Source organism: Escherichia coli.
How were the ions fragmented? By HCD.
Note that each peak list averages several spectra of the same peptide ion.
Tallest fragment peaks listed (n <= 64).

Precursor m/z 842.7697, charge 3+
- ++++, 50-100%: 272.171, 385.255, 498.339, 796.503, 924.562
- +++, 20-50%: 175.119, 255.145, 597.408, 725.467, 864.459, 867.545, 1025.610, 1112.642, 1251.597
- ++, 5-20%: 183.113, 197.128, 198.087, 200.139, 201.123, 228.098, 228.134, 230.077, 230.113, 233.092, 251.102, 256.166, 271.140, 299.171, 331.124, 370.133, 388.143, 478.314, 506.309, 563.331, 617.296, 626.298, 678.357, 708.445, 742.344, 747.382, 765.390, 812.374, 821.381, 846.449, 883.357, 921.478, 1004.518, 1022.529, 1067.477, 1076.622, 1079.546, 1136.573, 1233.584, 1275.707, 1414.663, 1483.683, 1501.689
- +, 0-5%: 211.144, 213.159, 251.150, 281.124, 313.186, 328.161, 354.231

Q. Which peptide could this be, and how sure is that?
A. AIALHGN[Deamidated]SVGTGGDYSTGAAQVILPR
Confidence: near certain

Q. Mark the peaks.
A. y1 at 175.119, int. QV-CO at 200.139, int. LP at 211.144, int. VI at 213.159, int. QV at 228.134, int. GGD at 230.077, int. TGA at 230.113, int. YS-H2O at 233.092, int. YS at 251.102, int. LH at 251.150, y2-NH3 at 255.145, b3 at 256.166, int. AAQ at 271.140, y2 at 272.171, int. AQV at 299.171, int. GAAQ at 328.161, int. TGGD at 331.124, y3 at 385.255, a5 at 478.314, y4 at 498.339, b5 at 506.309, b6 at 563.331, y5 at 597.408, b14-H2O^2 at 617.296, b14^2 at 626.298, b7 at 678.357, y6-NH3 at 708.445, y6 at 725.467, b16-H2O^2 at 742.344, b8-H2O at 747.382, b8 at 765.390, y7 at 796.503, b18-H2O^2 at 821.381, b9-H2O at 846.449, b9 at 864.459, y8 at 867.545, b10 at 921.478, y9 at 924.562, b11-H2O at 1004.518, b11 at 1022.529, y10 at 1025.610, b12 at 1079.546, y11 at 1112.642, b13 at 1136.573, b14-H2O at 1233.584, b14 at 1251.597, y12 at 1275.707, b15 at 1414.663, b16-H2O at 1483.683, b16 at 1501.689

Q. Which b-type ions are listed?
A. b3, b5, b6, b7, b8, b9, b10, b11, b12, b13, b14, b15 and b16.

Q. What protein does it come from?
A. Trimethylamine-N-oxide reductase 1 (torA, P33225), residues 176 to 201.